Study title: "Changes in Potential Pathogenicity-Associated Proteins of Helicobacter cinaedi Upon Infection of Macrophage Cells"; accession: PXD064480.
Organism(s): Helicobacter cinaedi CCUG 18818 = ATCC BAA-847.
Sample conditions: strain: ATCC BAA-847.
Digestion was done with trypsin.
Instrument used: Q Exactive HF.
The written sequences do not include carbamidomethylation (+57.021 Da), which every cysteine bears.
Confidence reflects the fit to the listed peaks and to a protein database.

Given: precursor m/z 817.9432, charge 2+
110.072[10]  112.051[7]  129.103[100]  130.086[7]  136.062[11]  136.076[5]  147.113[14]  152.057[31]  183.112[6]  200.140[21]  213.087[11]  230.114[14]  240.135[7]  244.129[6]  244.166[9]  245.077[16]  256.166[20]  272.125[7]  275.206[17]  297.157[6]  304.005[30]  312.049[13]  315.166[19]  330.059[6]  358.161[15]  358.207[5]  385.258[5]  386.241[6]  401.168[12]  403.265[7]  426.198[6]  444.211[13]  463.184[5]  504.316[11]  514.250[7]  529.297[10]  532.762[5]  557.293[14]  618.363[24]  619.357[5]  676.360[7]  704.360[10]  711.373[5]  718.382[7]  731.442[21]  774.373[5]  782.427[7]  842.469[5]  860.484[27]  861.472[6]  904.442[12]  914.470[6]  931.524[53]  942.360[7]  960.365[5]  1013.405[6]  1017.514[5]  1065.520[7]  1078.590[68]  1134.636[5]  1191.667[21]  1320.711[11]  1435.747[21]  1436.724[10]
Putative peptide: AKDELFAEINTQKK
Confidence in the match: 99%
Modifications: none
Chemical formula: C72H119N19O24
Calculated mass: 1633.8675 Da
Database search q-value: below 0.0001
Source protein: Flagellar assembly protein FliH (fliH, A0AAI8MKX2)
Residues: 137-150
Organism: Helicobacter cinaedi
Observed mass: 1633.872 Da
Order not shown by the fragments: none
Fragment annotation: 147.113 y1, 275.206 y2, 403.265 y3, 504.316 y4, 618.363 y5, 731.442 y6, 860.484 y7, 931.524 y8, 1078.590 y9, 1191.667 y10, 1320.711 y11, 1435.747 y12, 718.382 y12++, 782.427 y13++, 200.140 b2, 315.166 b3, 444.211 b4, 557.293 b5, 704.360 b6, 904.442 b8, 1017.514 b9, 129.103 y1-H2O, 130.086 y1-NH3, 385.258 y3-H2O, 386.241 y3-NH3, 842.469 y7-H2O, 183.112 b2-NH3, 297.157 b3-H2O, 426.198 b4-H2O, 529.297 a5, 230.114 int. TQ, 244.129 int. KD, 245.077 int. DE, 358.161 int. DEL, 358.207 int. TQK